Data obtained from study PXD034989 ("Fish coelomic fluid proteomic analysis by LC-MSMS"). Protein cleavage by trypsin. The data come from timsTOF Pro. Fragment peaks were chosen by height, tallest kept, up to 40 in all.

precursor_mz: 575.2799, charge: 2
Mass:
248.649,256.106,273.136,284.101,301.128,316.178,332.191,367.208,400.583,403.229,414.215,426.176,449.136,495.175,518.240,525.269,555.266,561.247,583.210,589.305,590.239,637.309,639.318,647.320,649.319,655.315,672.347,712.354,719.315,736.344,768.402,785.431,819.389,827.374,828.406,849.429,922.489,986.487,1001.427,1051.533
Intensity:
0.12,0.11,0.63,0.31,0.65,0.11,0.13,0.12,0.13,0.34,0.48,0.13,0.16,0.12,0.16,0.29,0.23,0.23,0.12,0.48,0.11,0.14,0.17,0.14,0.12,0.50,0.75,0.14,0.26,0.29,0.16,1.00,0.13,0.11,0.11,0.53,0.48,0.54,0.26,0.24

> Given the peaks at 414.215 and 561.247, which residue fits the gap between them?
The separation is 147.032, consistent with methionine (M) with oxidation at residue mass 147.035.

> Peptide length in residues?
Its length is 9 residues.

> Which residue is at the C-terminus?
K, lysine.

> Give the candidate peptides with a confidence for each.
YHIM(ox)WAGQK
Certainty: 99%

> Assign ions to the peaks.
273.136 (a2) | 301.128 (b2) | 332.191 (y3) | 403.229 (y4) | 414.215 (b3) | 518.240 (internal IM(ox)WA) | 561.247 (b4) | 589.305 (y5) | 672.347 (y6-CH4SO) | 719.315 (y6-NH3) | 736.344 (y6) | 785.431 (y7-CH4SO) | 849.429 (y7) | 922.489 (y8-CH4SO) | 986.487 (y8)